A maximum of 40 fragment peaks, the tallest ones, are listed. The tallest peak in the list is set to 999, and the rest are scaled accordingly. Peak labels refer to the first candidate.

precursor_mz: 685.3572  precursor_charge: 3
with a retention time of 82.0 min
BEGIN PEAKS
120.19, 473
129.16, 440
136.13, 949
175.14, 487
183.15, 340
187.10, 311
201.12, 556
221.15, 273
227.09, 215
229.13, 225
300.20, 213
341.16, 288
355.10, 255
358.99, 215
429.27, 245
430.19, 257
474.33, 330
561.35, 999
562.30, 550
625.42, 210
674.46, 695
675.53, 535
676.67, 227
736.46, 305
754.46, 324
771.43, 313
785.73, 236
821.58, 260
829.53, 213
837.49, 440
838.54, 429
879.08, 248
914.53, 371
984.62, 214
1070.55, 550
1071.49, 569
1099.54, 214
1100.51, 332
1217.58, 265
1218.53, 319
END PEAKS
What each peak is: 175.14 [y1+ +R], 474.33 [y4+ +VVT], 561.35 [y5+ +S], 674.46 [y6+ +L], 837.49 [y7+ +Y], 984.62 [y8+ +F], 1099.54 [y9+ +D], 771.43 [b6+], 1070.55 [b9+ +IAD], 1217.58 [b10+ +F], 341.16 [b3-NH3+], 120.19 [immonium F], 136.13 [immonium Y]
Potential peptides:
- EIDREQIADFYLSVVTR, confident, 99%
Calculated mass: 2053.0480 Da | Mass error: +0.9 ppm | Source protein: Protocadherin Fat 4 (Fat4, Q2PZL6) | Organism: Mus musculus | Precursor neutral mass: 2053.050 Da | Stretches of unproven order: E1-Q6, I7-A8, V14-T16

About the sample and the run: Sample origin: Mus musculus. Conditions of this sample: strain: Swiss; material: brain synaptic membrane fraction; time: postnatal day 15; extract: immunoprecipitation, on-bead tryptic digest. The proteins had been digested by trypsin. Setup: Orbitrap Fusion Lumos, HCD. Fragment tolerance: 0.5 m/z.